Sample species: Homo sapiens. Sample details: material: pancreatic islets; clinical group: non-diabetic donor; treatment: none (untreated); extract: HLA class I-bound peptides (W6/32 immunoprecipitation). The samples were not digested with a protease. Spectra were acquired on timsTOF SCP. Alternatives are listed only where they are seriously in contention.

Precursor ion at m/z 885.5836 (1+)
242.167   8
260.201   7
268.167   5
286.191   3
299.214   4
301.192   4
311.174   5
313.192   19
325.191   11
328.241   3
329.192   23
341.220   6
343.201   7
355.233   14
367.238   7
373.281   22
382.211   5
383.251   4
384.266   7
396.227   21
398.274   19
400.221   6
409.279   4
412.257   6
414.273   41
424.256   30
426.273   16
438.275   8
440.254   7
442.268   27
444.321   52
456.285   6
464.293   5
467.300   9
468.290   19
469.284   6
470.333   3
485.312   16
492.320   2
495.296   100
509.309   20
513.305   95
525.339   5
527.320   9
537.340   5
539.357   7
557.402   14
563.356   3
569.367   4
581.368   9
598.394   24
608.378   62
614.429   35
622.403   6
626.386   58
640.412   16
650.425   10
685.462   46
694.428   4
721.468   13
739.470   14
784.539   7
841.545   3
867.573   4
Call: TVAGLALIK
How sure: 0.99
Formula: C41H76N10O11 | Precursor error: +7.7 ppm | Explained intensity: 71%
What each peak is:
242.167   8 none
260.201   7 y(2)
268.167   5 none
286.191   3 none
299.214   4 none
301.192   4 a(4)
311.174   5 b(4)-H2O
313.192   19 int. AGLA
325.191   11 none
328.241   3 none
329.192   23 b(4)
341.220   6 int. VAGL
343.201   7 none
355.233   14 int. GLAL
367.238   7 none
373.281   22 y(3)
382.211   5 none
383.251   4 none
384.266   7 none
396.227   21 none
398.274   19 none
400.221   6 none
409.279   4 none
412.257   6 none
414.273   41 a(5)
424.256   30 b(5)-H2O
426.273   16 none
438.275   8 none
440.254   7 none
442.268   27 b(5)
444.321   52 y(4)
456.285   6 none
464.293   5 none
467.300   9 none
468.290   19 none
469.284   6 none
470.333   3 none
485.312   16 a(6)
492.320   2 none
495.296   100 b(6)-H2O
509.309   20 none
513.305   95 b(6)
525.339   5 none
527.320   9 none
537.340   5 none
539.357   7 none
557.402   14 y(5)
563.356   3 none
569.367   4 none
581.368   9 none
598.394   24 a(7)
608.378   62 b(7)-H2O
614.429   35 y(6)
622.403   6 none
626.386   58 b(7)
640.412   16 none
650.425   10 none
685.462   46 y(7)
694.428   4 none
721.468   13 b(8)-H2O
739.470   14 b(8)
784.539   7 y(8)
841.545   3 none
867.573   4 p-H2O